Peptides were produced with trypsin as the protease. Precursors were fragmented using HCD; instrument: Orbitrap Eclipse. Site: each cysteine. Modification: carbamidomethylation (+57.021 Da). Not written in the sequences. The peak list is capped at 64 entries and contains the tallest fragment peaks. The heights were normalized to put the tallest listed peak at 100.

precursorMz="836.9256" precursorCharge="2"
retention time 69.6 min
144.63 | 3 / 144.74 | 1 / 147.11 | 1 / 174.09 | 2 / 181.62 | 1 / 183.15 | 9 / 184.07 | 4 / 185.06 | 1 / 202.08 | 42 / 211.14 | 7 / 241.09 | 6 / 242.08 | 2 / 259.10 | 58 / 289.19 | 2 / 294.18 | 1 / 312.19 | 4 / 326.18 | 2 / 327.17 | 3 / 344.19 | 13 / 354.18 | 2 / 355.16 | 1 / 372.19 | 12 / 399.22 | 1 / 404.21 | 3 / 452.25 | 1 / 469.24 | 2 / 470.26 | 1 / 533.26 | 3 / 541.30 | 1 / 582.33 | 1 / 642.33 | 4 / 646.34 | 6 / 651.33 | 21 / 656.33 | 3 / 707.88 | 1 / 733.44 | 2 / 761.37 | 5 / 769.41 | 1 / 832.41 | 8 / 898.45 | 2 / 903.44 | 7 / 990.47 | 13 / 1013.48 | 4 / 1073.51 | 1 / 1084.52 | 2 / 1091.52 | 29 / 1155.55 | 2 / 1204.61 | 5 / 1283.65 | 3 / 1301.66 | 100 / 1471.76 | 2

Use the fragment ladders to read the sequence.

The precursor, m/z 836.9256 with charge state 2+, has neutral mass 1671.837 Da.

The y-ion series, read from the C-terminus, with a start of 19.018 (water plus a proton):
y1 147.11: +128.09 = K
y3 289.19: +142.08 = tentatively A + A
y4 404.21: +115.02 = D
y5 533.26: +129.05 = E
y6 646.34: +113.08 = L/I
y7 761.37: +115.03 = D
y8 832.41: +71.04 = A
y9 903.44: +71.03 = A
y10 990.47: +87.03 = S
y11 1091.52: +101.05 = T
y12 1204.61: +113.09 = L/I
y13 1301.66: +97.05 = P
y15 1471.76: +170.10 = a gap that could be A + V, or G + L/I
End of the y ladder to MH+: 201.08 = a gap that could be N + S

b-ion series, N-terminus onward, starting at 1.007 (a proton):
b2 202.08: +201.07 = a gap that could be N + S
b3 259.10: +57.02 = G
b4 372.19: +113.09 = L/I
b5 469.24: +97.05 = P
b6 582.33: +113.09 = L/I

The steps fix [201.07 Da]GLPLTSAADLED[142.08 Da]K, where a mass stands for residues that they leave open. Each L may be isoleucine.

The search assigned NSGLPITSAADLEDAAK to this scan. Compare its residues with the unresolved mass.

- NS: calculated 201.075, observed 201.07
- AA: calculated 142.074, observed 142.08
Calculated mass 1671.832 Da; observed 1671.837 Da.

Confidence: almost certain
Fragment annotation: {"147.11": "y1", "289.19": "y3", "404.21": "y4", "533.26": "y5", "646.34": "y6", "761.37": "y7", "832.41": "y8", "903.44": "y9", "990.47": "y10", "1091.52": "y11", "1204.61": "y12", "1301.66": "y13", "651.33": "y13^2+", "707.88": "y14^2+", "1471.76": "y15", "202.08": "b2", "259.10": "b3", "372.19": "b4", "469.24": "b5", "582.33": "b6", "1073.51": "y11-18", "1283.65": "y13-18", "642.33": "y13-18^2+", "184.07": "b2-18", "185.06": "b2-17", "241.09": "b3-18", "242.08": "b3-17", "354.18": "b4-18", "355.16": "b4-17", "174.09": "a2", "344.19": "a4", "183.15": "int LP-28", "211.14": "int LP", "294.18": "int PIT-18", "312.19": "int PIT", "399.22": "int PITS", "470.26": "int PITSA", "541.30": "int PITSAA"}